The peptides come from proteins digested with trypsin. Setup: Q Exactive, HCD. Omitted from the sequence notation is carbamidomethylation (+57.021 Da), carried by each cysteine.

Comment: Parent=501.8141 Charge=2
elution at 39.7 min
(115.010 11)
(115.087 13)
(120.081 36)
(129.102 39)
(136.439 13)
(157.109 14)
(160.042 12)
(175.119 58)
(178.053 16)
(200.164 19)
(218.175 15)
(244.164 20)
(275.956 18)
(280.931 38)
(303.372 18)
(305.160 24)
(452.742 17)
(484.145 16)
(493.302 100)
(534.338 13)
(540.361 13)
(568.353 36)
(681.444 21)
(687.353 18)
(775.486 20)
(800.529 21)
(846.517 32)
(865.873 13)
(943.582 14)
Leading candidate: RAAGLVIFR 0.99
Formula: C46H79N15O10
Precursor error: +0.2 ppm
Explained intensity: 53%
Bonds covered: 6 of 8
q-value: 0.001
Neutral mass: 1001.614 Da
What each peak is: 120.08 is F immonium, 157.11 is y_1-H2O, 175.12 is y_1, 305.16 is y_2-NH3, 493.30 is precursor-NH3(2+), 534.34 is y_4, 540.36 is a_6, 568.35 is b_6, 681.44 is b_7, 775.49 is y_7, 846.52 is y_8